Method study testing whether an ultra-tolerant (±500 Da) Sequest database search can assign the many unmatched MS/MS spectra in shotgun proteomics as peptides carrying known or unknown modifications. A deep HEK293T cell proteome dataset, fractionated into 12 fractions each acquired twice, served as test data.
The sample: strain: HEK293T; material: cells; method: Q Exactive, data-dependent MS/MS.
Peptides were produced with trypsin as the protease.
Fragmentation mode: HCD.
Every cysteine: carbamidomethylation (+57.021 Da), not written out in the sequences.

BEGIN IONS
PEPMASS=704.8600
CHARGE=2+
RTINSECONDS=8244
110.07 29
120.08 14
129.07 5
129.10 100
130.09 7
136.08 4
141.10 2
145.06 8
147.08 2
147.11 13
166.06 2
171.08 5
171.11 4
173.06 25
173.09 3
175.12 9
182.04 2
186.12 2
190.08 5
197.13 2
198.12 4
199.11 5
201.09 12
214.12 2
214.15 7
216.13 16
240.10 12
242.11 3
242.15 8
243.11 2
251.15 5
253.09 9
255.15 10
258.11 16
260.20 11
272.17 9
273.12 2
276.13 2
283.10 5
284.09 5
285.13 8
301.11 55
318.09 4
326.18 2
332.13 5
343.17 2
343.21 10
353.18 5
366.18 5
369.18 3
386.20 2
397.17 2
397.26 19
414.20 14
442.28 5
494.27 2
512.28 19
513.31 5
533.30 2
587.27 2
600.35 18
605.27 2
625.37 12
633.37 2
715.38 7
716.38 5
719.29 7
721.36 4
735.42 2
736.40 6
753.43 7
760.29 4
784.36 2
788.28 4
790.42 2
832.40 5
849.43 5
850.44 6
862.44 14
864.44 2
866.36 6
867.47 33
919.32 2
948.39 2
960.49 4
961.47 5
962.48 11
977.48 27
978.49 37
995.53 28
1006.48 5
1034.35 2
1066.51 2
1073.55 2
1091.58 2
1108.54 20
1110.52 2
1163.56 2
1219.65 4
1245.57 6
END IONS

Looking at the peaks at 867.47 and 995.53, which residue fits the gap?
The gap amounts to 128.06; the matching residue is glutamine (Q) at residue mass 128.06.

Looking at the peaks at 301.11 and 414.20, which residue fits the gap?
With a residue mass of 113.08, leucine or isoleucine (L/I) matches the gap of 113.09.

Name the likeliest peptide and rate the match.
(carb)-EQIQNQLDHLK
Conf.: 0.99

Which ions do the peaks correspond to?
110.07: H immonium; 129.10: y1-H2O; 130.09: y1-NH3; 145.06: a1; 147.11: y1; 173.06: b1; 214.15: int(QI-CO); 242.15: int(QI); 243.11: int(QN); 251.15: int(HL); 253.09: int(DH); 260.20: y2; 273.12: a2; 283.10: b2-H2O; 284.09: b2-NH3; 301.11: b2; 366.18: int(LDH); 386.20: a3; 397.17: b3-NH3; 397.26: y3; 414.20: b3; 494.27: y4-H2O; 512.28: y4; 625.37: y5; 736.40: y6-NH3; 753.43: y6; 784.36: b6; 850.44: y7-NH3; 867.47: y7; 995.53: y8; 1091.58: y9-NH3; 1219.65: y10-NH3

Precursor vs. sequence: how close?
The calculated m/z equals 704.8626; accordingly, the error equals -3.7 ppm.

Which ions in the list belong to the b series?
b1, b2, b3 and b6.

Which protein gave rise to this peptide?
Zinc finger protein RFP (TRIM27, P14373), residues 141 to 151.